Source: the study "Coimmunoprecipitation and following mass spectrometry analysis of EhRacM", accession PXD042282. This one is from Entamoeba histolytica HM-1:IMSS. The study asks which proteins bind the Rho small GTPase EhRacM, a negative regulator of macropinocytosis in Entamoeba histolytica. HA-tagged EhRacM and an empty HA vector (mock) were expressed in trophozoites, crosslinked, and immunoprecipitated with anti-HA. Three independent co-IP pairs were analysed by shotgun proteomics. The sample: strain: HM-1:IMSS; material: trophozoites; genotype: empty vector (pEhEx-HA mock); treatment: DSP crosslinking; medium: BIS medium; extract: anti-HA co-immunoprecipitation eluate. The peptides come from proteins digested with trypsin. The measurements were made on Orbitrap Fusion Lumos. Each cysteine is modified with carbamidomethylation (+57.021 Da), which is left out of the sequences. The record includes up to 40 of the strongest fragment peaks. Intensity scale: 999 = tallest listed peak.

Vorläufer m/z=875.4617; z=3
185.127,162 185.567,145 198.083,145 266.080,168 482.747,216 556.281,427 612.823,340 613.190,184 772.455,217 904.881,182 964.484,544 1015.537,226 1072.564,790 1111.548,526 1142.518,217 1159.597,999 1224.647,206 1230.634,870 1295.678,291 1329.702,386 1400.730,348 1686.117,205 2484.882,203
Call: SVHAVNEIGGFLAVASGNELELIER [probable]
Modifications: none
Elemental formula: C115H186N32O38
Mass error: +1.0 ppm
Explained intensity: 82%
Bonds covered: 9 of 24
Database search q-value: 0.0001
Peak identities:
- y6, 772.455
- y8 +NE, 1015.537
- y9 +G, 1072.564
- y10 +S, 1159.597
- y11 +A, 1230.634
- y12 +V, 1329.702
- y13 +A, 1400.730
- b10, 964.484
- b10++, 482.747
- b11 +F, 1111.548
- b11++, 556.281
- b12 +L, 1224.647
- b12++, 612.823
- b13 +A, 1295.678
- int. LA, 185.127